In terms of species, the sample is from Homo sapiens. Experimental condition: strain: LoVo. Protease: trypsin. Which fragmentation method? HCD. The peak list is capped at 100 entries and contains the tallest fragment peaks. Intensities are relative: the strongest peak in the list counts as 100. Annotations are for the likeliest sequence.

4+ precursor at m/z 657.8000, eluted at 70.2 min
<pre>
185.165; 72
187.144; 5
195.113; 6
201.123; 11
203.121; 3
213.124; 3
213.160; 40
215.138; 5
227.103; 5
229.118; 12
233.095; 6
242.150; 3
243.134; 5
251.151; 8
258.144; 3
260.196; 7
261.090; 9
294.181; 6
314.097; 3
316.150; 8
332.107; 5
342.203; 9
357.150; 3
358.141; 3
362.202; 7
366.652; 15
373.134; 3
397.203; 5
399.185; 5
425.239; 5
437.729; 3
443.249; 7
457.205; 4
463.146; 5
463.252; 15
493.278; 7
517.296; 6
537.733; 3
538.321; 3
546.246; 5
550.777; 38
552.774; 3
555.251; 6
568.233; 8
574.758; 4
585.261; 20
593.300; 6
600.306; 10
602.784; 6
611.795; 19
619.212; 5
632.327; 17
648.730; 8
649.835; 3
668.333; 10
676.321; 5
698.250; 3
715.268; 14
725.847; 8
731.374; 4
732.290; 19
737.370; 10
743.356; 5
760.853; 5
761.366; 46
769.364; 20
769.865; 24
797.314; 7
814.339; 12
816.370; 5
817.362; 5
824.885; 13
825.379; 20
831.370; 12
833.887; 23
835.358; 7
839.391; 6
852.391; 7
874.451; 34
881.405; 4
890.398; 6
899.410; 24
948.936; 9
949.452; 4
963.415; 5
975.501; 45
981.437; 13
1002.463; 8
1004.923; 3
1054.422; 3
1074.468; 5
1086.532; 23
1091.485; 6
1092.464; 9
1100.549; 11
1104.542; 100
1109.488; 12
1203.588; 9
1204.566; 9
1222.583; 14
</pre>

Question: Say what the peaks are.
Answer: {"899.410": "y15 2+", "769.865": "y13 2+ 13C", "833.887": "y14 2+", "585.261": "b5", "825.379": "y14-NH3 2+", "769.364": "y13 2+", "732.290": "b6", "611.795": "y10 2+", "463.252": "y4", "1222.583": "y10", "715.268": "b6-NH3", "981.437": "y8", "824.885": "y14-H2O 2+", "831.370": "b7", "1109.488": "y9", "814.339": "b7-NH3", "229.118": "b2", "201.123": "a2", "668.333": "y11 2+", "600.306": "y5", "737.370": "y6", "948.936": "y16 2+", "1204.566": "y10-H2O", "342.203": "int DIL", "1092.464": "y9-NH3", "725.847": "y12 2+", "316.150": "int SDI", "568.233": "b5-NH3", "835.358": "y7-NH3", "362.202": "y3", "852.391": "y7", "555.251": "y9 2+", "602.784": "y10-H2O 2+", "890.398": "y15-H2O 2+", "1091.485": "y9-H2O", "963.415": "y8-H2O", "332.107": "int ESD", "760.853": "y13-NH3 2+", "463.146": "int MESD", "546.246": "y9-H2O 2+", "1074.468": "b18-H2O 2+", "457.205": "b4", "357.150": "int NNQ", "258.144": "y2-NH3", "373.134": "int QED", "314.097": "int ESD-H2O"}

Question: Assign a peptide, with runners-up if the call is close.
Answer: LDNNQM(ox)VMESDILQEDHHTSQK
Reliability: very high, 99%

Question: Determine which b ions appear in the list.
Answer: b2, b4, b5, b6 and b7.

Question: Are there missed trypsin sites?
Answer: It has none.

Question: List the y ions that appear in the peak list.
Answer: y3, y4, y5, y6, y7, y8, y9, y10, y11, y12, y13, y14, y15 and y16.